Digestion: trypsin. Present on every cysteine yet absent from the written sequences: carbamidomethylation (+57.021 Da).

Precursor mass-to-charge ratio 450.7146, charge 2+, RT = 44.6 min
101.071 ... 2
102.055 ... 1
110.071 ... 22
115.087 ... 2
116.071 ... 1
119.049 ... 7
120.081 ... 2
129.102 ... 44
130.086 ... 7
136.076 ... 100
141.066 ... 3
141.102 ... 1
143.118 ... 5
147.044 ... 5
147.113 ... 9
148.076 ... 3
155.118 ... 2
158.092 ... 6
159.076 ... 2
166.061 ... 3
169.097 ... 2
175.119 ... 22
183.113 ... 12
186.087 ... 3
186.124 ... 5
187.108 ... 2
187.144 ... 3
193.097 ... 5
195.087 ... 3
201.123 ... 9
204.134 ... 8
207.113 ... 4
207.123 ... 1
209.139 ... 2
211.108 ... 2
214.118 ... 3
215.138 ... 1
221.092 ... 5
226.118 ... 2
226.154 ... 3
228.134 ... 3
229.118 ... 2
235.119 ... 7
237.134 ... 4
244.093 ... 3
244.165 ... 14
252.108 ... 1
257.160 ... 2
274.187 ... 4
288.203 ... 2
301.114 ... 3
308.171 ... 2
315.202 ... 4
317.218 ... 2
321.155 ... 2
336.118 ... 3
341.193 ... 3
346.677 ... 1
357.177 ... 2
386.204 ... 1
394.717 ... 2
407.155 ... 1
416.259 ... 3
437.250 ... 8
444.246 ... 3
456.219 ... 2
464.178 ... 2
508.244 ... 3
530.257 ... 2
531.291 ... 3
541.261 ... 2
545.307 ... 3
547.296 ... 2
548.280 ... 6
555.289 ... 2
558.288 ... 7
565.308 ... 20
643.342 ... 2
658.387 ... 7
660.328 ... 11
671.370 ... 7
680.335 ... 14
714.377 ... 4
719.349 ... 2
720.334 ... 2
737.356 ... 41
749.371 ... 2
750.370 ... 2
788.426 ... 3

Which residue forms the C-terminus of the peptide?
The residue is arginine (R).

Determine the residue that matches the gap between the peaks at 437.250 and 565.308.
Gap: 128.058 | Match: glutamine (Q) | Residue mass: 128.059

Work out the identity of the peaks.
y(1) +R = 175.119 | y(2) +V = 274.187 | y(3) +Y = 437.250 | y(4) +Q = 565.308 | y(5) +D = 680.335 | y(6) +G = 737.356 | b(2) +YG = 221.092 | b(3) +D = 336.118 | b(4) +Q = 464.178 | y(1)-NH3 = 158.092 | y(2)-NH3 = 257.160 | y(4)-H2O = 547.296 | y(4)-NH3 = 548.280 | y(6)-H2O = 719.349 | y(6)-NH3 = 720.334 | a(2) = 193.097 | internal DQ = 244.093 | internal GDQ = 301.114 | internal DQY = 407.155 | imm(Q) = 101.071 | imm(Y) = 136.076

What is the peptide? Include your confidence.
YGDQYVR [secure, 99%]
Further peaks fit a co-eluting peptide: TKPHVNVGTIGHVDHGK [z=4] - y(1) = 147.113 | y(2) = 204.134 | y(3) = 341.193 | y(4) = 456.219 | y(5) = 555.289 | y(7) = 749.371